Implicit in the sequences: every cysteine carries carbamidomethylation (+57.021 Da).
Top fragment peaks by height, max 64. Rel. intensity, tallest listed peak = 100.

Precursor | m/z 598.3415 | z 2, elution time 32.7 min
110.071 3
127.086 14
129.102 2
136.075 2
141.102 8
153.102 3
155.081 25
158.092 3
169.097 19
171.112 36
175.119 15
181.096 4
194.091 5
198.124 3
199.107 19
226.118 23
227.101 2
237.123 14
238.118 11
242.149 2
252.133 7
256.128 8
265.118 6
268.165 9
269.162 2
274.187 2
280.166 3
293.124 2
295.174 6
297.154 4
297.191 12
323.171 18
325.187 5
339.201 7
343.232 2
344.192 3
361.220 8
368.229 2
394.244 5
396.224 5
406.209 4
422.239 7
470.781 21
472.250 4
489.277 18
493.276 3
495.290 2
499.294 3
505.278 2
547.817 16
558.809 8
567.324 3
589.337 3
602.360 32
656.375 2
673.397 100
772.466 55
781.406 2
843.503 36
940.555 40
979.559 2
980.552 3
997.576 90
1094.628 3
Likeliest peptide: TPGPAVAIQSVR
Probability correct: 99%
Other possibilities: n/a
PTMs: none
Theoretical neutral mass: 1194.6721 Da
Mass error: -3.0 ppm
Bond coverage: 11 of 11
Measured neutral mass: 1194.668 Da
Order not shown by the fragments: none
Marked peaks: 673.40 y6, 997.58 y10, 772.47 y7, 940.56 y9, 843.50 y8, 171.11 a2, 602.36 y5, 155.08 int(PG), 226.12 int(GPA), 470.78 y9++, 169.10 int(PA), 199.11 b2, 489.28 y4, 323.17 int(PGPA), 547.82 y11++, 175.12 y1, 127.09 int(PG-CO), 238.12 b3-H2O, 268.17 int(PAV), 141.10 int(PA-CO), 256.13 b3, 361.22 y3, 422.24 int(PGPAV), 252.13 int(PGP), 339.20 int(PAVA), 325.19 int(GPAV), 406.21 b5-H2O, 472.25 y4-NH3, 181.10 b2-H2O, 499.29 y10++, 1094.63 y11, 589.34 prec-H2O++, 344.19 y3-NH3, 980.55 y10-NH3, 158.09 y1-NH3, 493.28 int(PGPAVA), 505.28 b6-H2O, 242.15 int(IQ), 656.38 y6-NH3, 274.19 y2, 979.56 y10-H2O

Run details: Sample details: run type: standard. Dissociation method: HCD. Origin: chemical peptide synthesis.